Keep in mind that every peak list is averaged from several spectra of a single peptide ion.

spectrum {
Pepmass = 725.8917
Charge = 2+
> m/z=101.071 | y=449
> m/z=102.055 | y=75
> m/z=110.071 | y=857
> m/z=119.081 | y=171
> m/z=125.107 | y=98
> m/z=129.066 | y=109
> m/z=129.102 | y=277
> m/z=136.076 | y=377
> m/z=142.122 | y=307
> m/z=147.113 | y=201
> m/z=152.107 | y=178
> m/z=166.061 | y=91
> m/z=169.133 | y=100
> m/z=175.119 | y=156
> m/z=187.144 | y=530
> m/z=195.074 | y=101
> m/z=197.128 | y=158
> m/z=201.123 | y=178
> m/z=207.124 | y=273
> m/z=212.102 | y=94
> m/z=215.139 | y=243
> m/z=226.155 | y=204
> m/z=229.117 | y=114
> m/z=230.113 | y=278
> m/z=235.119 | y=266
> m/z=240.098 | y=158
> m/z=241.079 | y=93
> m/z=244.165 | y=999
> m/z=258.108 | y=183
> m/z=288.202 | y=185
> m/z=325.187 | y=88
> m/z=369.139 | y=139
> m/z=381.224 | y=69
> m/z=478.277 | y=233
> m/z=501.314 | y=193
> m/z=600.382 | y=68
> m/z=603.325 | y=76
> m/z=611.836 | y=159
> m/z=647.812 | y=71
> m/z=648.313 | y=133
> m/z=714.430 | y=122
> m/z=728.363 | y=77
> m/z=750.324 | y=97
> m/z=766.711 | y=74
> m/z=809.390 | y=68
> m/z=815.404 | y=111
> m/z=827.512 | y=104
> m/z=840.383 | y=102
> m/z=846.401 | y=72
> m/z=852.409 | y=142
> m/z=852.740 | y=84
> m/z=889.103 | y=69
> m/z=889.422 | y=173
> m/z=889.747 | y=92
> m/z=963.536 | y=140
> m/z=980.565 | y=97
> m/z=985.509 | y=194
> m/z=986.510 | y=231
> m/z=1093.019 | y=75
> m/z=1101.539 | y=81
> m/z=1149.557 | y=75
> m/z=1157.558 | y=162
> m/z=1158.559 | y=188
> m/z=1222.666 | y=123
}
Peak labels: 175.119 [y1 +R] | 288.202 [y2 +L] | 501.314 [y4 +NV] | 600.382 [y5 +V] | 714.430 [y6 +N] | 827.512 [y7 +L] | 1222.666 [y11] | 611.836 [y11(2+)] | 229.117 [b2 +VE] | 603.325 [y11-NH3(2+)] | 201.123 [a2] | 101.071 [Imm-Q] | 102.055 [Imm-E] | 110.071 [Imm-H]
Proposed peptides:
1. VEGG(+15.99)QHLNVNVLR (0.99)
Modifications: oxidation on G4
Monoisotopic mass: 1449.7688 Da
Source protein: Autonomous glycyl radical cofactor (grcA, P68066)
Position in protein: 67-79

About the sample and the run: Organism(s): Escherichia coli. Fragmentation used: HCD.